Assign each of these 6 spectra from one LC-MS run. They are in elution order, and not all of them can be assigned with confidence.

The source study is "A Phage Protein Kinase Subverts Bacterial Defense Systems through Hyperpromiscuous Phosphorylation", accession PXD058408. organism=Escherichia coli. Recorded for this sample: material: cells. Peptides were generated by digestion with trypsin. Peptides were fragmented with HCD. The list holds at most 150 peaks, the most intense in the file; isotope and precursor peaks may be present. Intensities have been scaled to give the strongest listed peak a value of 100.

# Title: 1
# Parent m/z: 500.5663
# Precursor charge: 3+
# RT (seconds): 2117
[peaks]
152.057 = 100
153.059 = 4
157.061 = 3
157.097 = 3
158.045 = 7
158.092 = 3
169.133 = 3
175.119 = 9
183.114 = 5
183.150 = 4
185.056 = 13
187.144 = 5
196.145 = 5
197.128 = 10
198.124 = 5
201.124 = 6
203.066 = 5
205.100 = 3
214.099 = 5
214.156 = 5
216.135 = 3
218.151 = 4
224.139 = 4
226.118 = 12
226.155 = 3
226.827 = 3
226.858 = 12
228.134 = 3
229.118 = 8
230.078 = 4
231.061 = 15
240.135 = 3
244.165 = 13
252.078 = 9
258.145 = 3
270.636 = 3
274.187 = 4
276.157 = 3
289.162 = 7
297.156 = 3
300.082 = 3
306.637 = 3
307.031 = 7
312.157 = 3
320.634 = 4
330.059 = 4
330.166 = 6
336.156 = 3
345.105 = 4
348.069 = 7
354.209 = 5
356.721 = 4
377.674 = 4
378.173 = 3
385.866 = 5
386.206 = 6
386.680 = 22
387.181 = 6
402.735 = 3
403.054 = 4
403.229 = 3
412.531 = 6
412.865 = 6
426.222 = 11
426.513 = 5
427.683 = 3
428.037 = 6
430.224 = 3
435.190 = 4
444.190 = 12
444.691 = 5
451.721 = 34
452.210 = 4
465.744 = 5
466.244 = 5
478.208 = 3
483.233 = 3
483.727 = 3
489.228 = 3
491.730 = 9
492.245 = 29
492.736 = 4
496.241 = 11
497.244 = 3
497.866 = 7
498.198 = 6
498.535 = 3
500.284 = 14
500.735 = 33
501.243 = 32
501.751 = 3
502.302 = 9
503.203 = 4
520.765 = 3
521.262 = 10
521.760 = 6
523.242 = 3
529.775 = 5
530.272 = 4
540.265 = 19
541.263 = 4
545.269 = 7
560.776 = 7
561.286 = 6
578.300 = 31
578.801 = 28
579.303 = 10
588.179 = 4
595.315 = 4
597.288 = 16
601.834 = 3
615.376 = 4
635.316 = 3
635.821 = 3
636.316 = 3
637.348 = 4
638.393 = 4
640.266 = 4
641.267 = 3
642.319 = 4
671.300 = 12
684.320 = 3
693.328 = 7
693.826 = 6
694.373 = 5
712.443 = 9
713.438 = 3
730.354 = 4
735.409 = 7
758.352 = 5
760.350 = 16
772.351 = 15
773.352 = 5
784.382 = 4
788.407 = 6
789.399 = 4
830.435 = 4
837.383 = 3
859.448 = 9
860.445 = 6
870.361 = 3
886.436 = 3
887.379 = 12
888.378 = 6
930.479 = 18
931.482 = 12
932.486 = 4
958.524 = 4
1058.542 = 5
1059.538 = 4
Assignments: 545.269 = y4 | 788.407 = y6 | 859.448 = y7 | 430.224 = y7²⁺ | 930.479 = y8 | 465.744 = y8²⁺ | 1058.542 = y9 | 529.775 = y9²⁺ | 578.300 = y10²⁺ | 385.866 = y10³⁺ | 693.328 = y12²⁺ | 230.078 = b2 | 345.105 = b3 | 520.765 = y9-H2O²⁺ | 521.262 = y9-NH3²⁺ | 684.320 = y12-H2O²⁺ | 466.244 = y8²⁺ M+1 | 521.760 = y9-NH3²⁺ M+1 | 530.272 = y9²⁺ M+1 | 578.801 = y10²⁺ M+1 | 579.303 = y10²⁺ M+2 | 693.826 = y12²⁺ M+1 | 860.445 = y7 M+1 | 931.482 = y8 M+1 | 932.486 = y8 M+2 | 1059.538 = y9 M+1
Suggested sequence: NDN[Deamidated]PQAASRPWDK
ID confidence: likely
Also possible: N[Deamidated]DNPQAASRPWDK [unlikely]
Localization is not certain.
Measured neutral mass: 1498.677 Da

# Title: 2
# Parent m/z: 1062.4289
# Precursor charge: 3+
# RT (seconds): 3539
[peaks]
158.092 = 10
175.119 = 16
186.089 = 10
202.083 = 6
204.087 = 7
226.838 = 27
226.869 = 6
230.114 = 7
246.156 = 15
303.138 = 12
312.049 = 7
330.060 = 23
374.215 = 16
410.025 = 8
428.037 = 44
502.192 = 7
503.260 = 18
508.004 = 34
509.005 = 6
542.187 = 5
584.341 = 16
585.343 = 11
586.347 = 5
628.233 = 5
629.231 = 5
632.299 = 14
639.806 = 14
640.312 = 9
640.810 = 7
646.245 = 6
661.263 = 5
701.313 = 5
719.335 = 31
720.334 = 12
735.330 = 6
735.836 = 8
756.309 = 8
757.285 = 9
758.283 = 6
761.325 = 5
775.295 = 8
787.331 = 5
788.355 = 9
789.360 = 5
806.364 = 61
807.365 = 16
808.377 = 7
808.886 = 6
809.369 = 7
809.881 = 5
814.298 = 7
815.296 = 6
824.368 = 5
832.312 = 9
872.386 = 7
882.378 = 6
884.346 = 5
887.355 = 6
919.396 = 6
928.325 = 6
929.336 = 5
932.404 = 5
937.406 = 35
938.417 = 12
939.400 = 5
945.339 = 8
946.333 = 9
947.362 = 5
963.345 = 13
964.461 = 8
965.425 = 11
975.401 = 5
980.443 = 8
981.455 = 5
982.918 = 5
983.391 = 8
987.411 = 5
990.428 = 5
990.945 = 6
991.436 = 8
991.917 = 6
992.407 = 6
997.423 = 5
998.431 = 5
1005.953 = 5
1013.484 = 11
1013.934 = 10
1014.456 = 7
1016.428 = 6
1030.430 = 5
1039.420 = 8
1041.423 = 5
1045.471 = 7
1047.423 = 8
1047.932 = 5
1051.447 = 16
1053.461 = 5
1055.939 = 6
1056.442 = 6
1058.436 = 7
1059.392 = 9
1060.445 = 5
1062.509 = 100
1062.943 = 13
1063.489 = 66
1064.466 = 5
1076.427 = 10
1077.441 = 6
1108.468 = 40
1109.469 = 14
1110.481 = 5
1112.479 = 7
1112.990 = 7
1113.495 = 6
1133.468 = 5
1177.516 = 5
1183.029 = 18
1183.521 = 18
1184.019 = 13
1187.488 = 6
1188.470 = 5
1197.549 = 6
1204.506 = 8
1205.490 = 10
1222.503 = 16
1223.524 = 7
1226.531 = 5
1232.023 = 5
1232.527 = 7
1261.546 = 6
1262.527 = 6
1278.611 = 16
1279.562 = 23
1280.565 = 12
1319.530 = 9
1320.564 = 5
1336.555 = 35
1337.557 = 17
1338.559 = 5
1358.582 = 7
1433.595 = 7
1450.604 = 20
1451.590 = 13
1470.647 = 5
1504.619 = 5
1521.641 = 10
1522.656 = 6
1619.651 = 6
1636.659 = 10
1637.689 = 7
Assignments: nothing assigned
Suggested sequence: none found
Measured neutral mass: 3184.265 Da

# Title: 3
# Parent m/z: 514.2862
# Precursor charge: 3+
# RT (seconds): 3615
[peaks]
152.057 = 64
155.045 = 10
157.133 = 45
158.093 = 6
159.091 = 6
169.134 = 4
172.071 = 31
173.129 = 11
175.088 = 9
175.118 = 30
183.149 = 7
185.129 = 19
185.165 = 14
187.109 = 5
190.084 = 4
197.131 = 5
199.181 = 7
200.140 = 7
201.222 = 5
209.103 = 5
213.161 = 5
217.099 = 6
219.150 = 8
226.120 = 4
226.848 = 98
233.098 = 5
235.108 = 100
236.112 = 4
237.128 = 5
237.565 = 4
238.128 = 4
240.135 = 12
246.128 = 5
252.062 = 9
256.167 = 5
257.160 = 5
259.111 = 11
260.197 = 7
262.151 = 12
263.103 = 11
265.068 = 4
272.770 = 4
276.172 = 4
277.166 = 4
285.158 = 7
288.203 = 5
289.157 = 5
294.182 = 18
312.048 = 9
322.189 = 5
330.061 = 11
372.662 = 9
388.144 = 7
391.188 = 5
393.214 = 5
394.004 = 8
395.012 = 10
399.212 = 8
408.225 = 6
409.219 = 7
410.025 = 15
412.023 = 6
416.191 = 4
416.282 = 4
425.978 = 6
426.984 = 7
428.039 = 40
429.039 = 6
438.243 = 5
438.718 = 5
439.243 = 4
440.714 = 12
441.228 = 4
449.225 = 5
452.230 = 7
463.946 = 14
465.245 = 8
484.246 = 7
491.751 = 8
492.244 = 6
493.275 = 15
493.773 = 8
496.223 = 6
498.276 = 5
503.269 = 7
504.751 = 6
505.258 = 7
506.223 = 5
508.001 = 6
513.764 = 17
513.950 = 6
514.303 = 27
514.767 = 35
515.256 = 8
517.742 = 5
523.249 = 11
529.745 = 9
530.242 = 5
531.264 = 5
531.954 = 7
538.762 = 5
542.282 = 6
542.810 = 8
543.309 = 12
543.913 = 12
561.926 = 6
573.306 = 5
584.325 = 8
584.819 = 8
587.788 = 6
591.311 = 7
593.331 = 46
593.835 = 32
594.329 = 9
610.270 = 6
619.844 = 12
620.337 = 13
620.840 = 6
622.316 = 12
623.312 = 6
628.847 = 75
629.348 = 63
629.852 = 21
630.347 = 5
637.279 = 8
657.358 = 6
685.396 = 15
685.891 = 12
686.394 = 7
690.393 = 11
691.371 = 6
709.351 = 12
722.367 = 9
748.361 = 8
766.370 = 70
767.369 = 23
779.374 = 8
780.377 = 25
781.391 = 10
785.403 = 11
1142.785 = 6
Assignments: 175.118 = y1 | 288.203 = y2 | 493.275 = y8²⁺ | 542.810 = y9²⁺ | 593.331 = y10²⁺ | 628.847 = y11²⁺ | 685.396 = y12²⁺ | 172.071 = b2 | 285.158 = b3 | 158.093 = y1-NH3 | 584.325 = y10-H2O²⁺ | 584.819 = y10-NH3²⁺ | 619.844 = y11-H2O²⁺ | 620.337 = y11-NH3²⁺ | 155.045 = b2-NH3 | 257.160 = a3 | 493.773 = y8²⁺ M+1 | 593.835 = y10²⁺ M+1 | 620.840 = y11-NH3²⁺ M+1 | 629.348 = y11²⁺ M+1 | 629.852 = y11²⁺ M+2 | 685.891 = y12²⁺ M+1 | 686.394 = y12²⁺ M+2
Suggested sequence: GNIATVSHCITRLR
ID confidence: probable
Also possible: none
PTMs: none
Calculated mass: 1539.8304 Da
Backbone bonds with an ion: 7 of 13
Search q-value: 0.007
Measured neutral mass: 1539.837 Da
Residues whose order the peaks leave open: G1-N2, S7-R12

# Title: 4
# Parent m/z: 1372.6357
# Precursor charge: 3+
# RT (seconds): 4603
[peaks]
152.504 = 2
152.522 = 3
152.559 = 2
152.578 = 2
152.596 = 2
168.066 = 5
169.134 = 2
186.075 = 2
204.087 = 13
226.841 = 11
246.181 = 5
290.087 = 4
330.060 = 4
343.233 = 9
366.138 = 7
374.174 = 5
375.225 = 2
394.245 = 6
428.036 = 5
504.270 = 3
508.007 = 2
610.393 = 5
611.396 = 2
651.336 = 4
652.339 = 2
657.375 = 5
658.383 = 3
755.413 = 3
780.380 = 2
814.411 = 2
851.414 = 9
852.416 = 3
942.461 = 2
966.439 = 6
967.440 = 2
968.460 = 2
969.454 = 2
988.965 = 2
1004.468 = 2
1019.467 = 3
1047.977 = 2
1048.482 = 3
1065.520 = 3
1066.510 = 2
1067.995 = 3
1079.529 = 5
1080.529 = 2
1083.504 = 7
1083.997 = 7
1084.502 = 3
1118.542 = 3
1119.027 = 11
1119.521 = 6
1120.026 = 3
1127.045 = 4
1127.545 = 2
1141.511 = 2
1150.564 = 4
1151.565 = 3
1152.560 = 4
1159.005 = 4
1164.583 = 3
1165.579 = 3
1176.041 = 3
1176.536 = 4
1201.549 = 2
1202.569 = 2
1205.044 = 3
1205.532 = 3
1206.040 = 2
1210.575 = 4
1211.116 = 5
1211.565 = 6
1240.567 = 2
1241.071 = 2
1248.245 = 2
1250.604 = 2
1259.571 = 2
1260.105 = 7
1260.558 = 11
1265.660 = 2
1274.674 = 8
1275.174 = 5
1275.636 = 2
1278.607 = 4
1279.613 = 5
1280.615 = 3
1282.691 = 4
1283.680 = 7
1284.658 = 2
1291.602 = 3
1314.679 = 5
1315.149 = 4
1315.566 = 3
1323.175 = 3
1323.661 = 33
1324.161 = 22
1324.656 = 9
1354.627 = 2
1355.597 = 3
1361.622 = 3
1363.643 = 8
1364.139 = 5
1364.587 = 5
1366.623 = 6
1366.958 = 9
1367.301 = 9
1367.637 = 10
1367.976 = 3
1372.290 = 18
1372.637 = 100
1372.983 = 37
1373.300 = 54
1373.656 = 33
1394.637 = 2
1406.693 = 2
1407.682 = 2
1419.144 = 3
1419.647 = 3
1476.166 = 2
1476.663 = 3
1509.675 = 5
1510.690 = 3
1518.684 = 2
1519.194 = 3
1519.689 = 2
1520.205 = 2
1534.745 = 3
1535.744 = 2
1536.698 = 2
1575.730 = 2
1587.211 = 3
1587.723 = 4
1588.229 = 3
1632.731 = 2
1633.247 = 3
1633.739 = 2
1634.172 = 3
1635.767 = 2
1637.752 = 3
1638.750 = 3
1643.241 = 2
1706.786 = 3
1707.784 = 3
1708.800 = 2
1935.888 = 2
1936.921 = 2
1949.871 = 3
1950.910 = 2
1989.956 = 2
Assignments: 246.181 = y2 | 375.225 = y3 | 504.270 = y4 | 651.336 = y5 | 780.380 = y6 | 851.414 = y7 | 966.439 = y8 | 1065.520 = y9 | 1164.583 = y10 | 1279.613 = y11 | 1394.637 = y12 | 1509.675 = y13 | 1637.752 = y14 | 1004.468 = y18²⁺ | 1047.977 = y19²⁺ | 1083.504 = y20²⁺ | 1205.044 = y23²⁺ | 1240.567 = y24²⁺ | 1419.144 = y27²⁺ | 1518.684 = y29²⁺ | 1587.211 = y30²⁺ | 1935.888 = y36²⁺ | 374.174 = b3 | 814.411 = b7 | 942.461 = b8 | 1079.529 = b9 | 1150.564 = b10 | 1278.607 = b11 | 1406.693 = b12 | 1534.745 = b13 | 1635.767 = b14 | 1476.166 = b28²⁺ | 1632.731 = b31²⁺ | 1706.786 = y32-NH3²⁺ | 1366.623 = parent-NH3³⁺ | 652.339 = y5 M+1 | 852.416 = y7 M+1 | 967.440 = y8 M+1 | 1048.482 = y19²⁺ M+1 | 1080.529 = b9 M+1 | 1083.997 = y20²⁺ M+1 | 1084.502 = y20²⁺ M+2 | 1151.565 = b10 M+1 | 1165.579 = y10 M+1 | 1241.071 = y24²⁺ M+1 | 1280.615 = y11 M+1 | 1366.958 = parent-NH3³⁺ M+1 | 1367.301 = parent-NH3³⁺ M+2 | 1367.637 = parent-NH3³⁺ M+3 | 1419.647 = y27²⁺ M+1 | 1476.663 = b28²⁺ M+1 | 1510.690 = y13 M+1 | 1519.194 = y29²⁺ M+1 | 1519.689 = y29²⁺ M+2 | 1535.744 = b13 M+1 | 1587.723 = y30²⁺ M+1 | 1588.229 = y30²⁺ M+2 | 1638.750 = y14 M+1
Suggested sequence: LMEIAQQQHAQQQTAGADASANNAKDDDVVDAEFEEVK isolated at M+1
ID confidence: probable
Also possible: none
PTMs: none
Calculated mass: 4113.8822 Da
Backbone bonds with an ion: 27 of 37
Measured neutral mass: 4114.885 Da (M+1 peak)
Residues whose order the peaks leave open: L1-M2, I4-Q7, G16-D18, A21-A24, V37-K38

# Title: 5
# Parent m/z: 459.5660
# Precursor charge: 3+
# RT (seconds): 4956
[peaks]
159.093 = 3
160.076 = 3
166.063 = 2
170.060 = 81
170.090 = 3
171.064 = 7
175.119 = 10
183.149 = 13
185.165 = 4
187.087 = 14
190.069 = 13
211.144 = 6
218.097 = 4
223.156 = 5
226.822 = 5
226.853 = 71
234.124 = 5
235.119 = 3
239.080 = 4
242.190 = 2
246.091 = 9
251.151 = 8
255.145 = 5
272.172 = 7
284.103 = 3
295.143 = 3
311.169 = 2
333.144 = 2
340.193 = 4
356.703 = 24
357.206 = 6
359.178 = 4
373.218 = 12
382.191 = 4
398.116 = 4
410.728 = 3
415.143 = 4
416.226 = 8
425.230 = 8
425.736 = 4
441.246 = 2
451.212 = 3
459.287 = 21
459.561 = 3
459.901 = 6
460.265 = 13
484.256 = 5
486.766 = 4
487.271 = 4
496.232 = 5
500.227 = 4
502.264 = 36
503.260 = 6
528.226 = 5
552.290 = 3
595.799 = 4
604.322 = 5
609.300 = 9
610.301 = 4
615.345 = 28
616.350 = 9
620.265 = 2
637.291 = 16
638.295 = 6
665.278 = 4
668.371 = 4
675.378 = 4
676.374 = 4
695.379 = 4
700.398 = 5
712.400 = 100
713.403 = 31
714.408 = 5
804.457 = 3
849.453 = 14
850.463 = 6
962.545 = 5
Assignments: 175.119 = y1 | 272.172 = y2 | 373.218 = y3 | 502.264 = y4 | 615.345 = y5 | 712.400 = y6 | 356.703 = y6²⁺ | 849.453 = y7 | 425.230 = y7²⁺ | 962.545 = y8 | 595.799 = y10²⁺ | 284.103 = b2 | 415.143 = b3 | 528.226 = b4 | 665.278 = b5 | 333.144 = b5²⁺ | 255.145 = y2-NH3 | 484.256 = y4-H2O | 695.379 = y6-NH3 | 416.226 = y7-H2O²⁺ | 398.116 = b3-NH3 | 637.291 = a5 | 459.561 = parent³⁺ | 183.149 = internal-PL-CO | 211.144 = internal-PL | 223.156 = internal-LH-CO | 235.119 = internal-HP | 251.151 = internal-LH | 382.191 = internal-MLH | 159.093 = imm. W | 357.206 = y6²⁺ M+1 | 425.736 = y7²⁺ M+1 | 616.350 = y5 M+1 | 638.295 = a5 M+1 | 713.403 = y6 M+1 | 714.408 = y6 M+2 | 850.463 = y7 M+1
Suggested sequence: WN[Ammonia-loss]MLHPLETPR
ID confidence: likely
Also possible: none
Measured neutral mass: 1375.676 Da

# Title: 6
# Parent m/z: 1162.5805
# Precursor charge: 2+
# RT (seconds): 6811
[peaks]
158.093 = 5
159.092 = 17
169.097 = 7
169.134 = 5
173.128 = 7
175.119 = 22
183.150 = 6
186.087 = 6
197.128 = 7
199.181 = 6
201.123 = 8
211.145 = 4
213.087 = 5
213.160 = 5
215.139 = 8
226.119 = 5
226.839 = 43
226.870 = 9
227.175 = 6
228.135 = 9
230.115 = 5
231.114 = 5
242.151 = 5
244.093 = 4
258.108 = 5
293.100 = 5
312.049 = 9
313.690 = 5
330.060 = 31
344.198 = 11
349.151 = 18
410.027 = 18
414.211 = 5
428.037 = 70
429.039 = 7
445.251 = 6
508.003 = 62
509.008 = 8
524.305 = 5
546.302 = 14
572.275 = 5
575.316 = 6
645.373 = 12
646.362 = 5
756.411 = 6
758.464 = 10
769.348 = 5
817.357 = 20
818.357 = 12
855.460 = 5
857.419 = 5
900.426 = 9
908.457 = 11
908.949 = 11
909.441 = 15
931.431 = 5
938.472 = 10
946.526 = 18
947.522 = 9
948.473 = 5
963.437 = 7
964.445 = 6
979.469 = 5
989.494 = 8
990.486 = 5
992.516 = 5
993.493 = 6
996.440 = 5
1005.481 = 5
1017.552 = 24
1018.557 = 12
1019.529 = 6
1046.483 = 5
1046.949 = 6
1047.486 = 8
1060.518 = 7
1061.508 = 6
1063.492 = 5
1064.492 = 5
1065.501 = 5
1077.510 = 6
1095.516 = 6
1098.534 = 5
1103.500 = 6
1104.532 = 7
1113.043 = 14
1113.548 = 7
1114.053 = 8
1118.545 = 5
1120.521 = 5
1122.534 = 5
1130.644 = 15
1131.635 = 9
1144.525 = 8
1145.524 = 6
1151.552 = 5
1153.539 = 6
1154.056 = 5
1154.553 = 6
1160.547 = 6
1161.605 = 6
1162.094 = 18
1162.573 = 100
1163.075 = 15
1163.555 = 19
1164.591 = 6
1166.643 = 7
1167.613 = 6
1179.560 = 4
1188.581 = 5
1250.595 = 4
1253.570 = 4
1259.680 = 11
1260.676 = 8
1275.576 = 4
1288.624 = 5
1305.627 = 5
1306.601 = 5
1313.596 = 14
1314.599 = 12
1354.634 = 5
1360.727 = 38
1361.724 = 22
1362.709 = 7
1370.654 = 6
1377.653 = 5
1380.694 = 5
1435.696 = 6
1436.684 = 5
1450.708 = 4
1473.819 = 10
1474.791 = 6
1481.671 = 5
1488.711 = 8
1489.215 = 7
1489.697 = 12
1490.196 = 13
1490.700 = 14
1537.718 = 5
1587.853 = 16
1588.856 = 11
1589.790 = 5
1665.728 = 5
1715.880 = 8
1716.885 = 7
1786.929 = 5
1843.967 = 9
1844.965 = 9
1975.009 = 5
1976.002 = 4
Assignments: 175.119 = y1 | 445.251 = y4 | 546.302 = y5 | 645.373 = y6 | 758.464 = y7 | 946.526 = y9 | 1017.552 = y10 | 1130.644 = y11 | 1259.680 = y12 | 1360.727 = y13 | 1473.819 = y14 | 1587.853 = y15 | 1715.880 = y16 | 1786.929 = y17 | 1843.967 = y18 | 1975.009 = y19 | 186.087 = b2 | 349.151 = b3 | 963.437 = b9 | 1064.492 = b10 | 1306.601 = b12 | 1377.653 = b13 | 1060.518 = y20-H2O²⁺ | 1046.483 = b10-H2O | 1288.624 = b12-H2O | 158.093 = a2 | 242.151 = internal-IAG | 344.198 = internal-MIV | 947.522 = y9 M+1 | 964.445 = b9 M+1 | 1018.557 = y10 M+1 | 1047.486 = b10-H2O M+1 | 1065.501 = b10 M+1 | 1260.676 = y12 M+1 | 1361.724 = y13 M+1 | 1588.856 = y15 M+1 | 1716.885 = y16 M+1 | 1844.965 = y18 M+1 | 1976.002 = y19 M+1
Suggested sequence: NAYMGAQNITEIAGMIVTGNVR isolated at M+1
ID confidence: confident
Also possible: none
PTMs: none
Calculated mass: 2322.1460 Da
Backbone bonds with an ion: 17 of 21
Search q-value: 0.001
Measured neutral mass: 2323.146 Da (M+1 peak)
Residues whose order the peaks leave open: N1-A2, G14-M15, G19-V21